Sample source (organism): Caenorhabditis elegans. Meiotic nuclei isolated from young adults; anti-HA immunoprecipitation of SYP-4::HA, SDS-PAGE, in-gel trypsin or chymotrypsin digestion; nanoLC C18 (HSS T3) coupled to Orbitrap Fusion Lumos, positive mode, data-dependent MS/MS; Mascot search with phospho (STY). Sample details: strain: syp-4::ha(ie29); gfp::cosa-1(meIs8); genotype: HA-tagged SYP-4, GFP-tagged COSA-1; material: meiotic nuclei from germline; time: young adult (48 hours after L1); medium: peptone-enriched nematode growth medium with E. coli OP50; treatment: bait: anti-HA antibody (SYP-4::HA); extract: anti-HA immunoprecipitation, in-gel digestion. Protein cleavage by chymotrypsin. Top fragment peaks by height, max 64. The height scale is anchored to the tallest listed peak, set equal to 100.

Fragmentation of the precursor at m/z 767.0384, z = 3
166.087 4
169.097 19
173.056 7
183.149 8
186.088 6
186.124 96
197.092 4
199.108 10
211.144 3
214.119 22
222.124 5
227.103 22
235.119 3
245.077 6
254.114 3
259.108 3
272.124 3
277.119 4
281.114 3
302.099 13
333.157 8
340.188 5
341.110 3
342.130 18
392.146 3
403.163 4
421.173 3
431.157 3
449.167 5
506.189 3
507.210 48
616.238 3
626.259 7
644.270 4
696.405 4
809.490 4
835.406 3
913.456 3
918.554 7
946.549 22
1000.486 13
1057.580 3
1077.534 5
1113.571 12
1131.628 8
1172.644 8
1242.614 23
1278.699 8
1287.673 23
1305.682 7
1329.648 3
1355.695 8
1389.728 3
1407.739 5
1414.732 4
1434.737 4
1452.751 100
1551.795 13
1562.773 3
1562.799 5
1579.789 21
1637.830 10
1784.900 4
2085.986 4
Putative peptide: NVGDEFGQPIEISRLHPEDF, probability 0.99
Modified residues: none
Molecular formula: C102H151N27O34
Monoisotopic mass: 2298.0917 Da
Precursor mass error: +0.7 ppm
Intensity explained: 72%
Bonds covered: 13 of 19
Precursor neutral mass: 2298.093 Da
Order not shown by the fragments: N1-V2, G3-E5, G7-Q8, R14-L15, P17-E18
Peaks accounted for:
  166.087 y1
  173.056 internal-GD
  183.149 internal-PI-CO
  186.088 internal-GQ
  186.124 a2
  197.092 b2-NH3
  199.108 internal-PE-CO
  211.144 internal-PI
  214.119 b2
  227.103 internal-PE
  235.119 internal-HP
  245.077 internal-DE
  254.114 b3-NH3
  259.108 internal-EF-H2O
  272.124 internal-VGD
  277.119 internal-EF
  281.114 y2
  302.099 internal-GDE
  333.157 internal-FGQ
  340.188 internal-PIE
  342.130 internal-PED
  392.146 y3-H2O
  449.167 internal-GDEF
  507.210 y4
  626.259 y5-H2O
  644.270 y5
  696.405 internal-PIEISR
  913.456 y7
  1000.486 y8
  1113.571 y9
  1242.614 y10
  1355.695 y11
  1434.737 y12-H2O
  1452.751 y12
  1562.799 y13-H2O
  1637.830 y14
  1784.900 y15
  2085.986 y18